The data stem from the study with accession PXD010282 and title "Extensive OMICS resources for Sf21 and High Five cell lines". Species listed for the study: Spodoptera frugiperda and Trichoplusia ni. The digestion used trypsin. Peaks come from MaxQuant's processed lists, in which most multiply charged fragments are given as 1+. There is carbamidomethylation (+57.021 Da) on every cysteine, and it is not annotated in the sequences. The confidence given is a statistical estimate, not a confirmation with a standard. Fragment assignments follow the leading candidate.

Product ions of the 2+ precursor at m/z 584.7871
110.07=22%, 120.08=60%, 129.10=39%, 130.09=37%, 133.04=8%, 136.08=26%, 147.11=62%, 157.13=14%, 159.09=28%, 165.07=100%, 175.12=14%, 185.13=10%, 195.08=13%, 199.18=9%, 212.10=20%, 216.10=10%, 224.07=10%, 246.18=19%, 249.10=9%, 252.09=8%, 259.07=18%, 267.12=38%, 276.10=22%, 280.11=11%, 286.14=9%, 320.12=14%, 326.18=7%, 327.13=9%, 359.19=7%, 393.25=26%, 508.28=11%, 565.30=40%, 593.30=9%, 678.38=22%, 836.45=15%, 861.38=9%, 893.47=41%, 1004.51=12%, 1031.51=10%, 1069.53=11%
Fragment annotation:
ion	m/z
y1	147.11
y2	246.18
y3	393.25
y4	508.28
y5	565.30
y6	678.38
y8	836.45
y9	893.47
b2	276.10
y1-18	129.10
y1-17	130.09
y10-17	1004.51
b2-64	212.10
b2-17	259.07
internal-GGT	216.10
internal-LGD	286.14
internal-GDF	320.12
F immonium	120.08
Putative peptide: M[+15.9949]QGGTLGDFVK
P(correct): 99%
Next best: none close
Modified residues: oxidation on M1
Formula: C50H81N13O17S
Monoisotopic mass: 1167.5594 Da
Cleavages seen: 8 of 10
Order not fixed by the main ion series: M1-Q2, G4-T5